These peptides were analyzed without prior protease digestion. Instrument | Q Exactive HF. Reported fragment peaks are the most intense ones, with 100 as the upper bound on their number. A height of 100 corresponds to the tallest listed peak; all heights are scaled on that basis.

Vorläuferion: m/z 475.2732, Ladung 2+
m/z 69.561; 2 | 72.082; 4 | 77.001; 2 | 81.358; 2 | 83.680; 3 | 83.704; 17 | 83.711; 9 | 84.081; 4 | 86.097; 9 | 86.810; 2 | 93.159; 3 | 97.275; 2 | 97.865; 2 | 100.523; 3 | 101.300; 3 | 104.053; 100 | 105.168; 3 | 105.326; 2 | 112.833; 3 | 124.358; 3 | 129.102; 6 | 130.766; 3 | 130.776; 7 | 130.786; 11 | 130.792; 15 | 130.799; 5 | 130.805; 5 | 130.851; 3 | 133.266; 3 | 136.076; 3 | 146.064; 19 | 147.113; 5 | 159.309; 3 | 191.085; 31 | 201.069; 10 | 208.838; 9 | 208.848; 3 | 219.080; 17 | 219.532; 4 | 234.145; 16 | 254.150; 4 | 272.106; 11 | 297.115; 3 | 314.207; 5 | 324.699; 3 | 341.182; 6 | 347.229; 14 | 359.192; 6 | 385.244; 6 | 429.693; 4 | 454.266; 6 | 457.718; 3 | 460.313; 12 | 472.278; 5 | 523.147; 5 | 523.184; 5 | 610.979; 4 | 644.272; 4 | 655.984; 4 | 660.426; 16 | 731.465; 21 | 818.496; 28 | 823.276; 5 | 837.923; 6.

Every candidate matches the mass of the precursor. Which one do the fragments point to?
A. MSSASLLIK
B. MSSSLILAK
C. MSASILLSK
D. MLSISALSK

Answer: C (MSASILLSK).

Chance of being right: 0.99
Assignments: 84.081 is imm. K-17, 86.097 is imm. L/I, 104.053 is imm. M, 129.102 is y1-18, 147.113 is y1, 191.085 is a2, 201.069 is b2-18, 219.080 is b2, 234.145 is y2, 272.106 is b3-18, 314.207 is SIL internal, 347.229 is y3, 359.192 is SASI internal, 385.244 is ASIL internal, 460.313 is y4, 660.426 is y6, 731.465 is y7, 818.496 is y8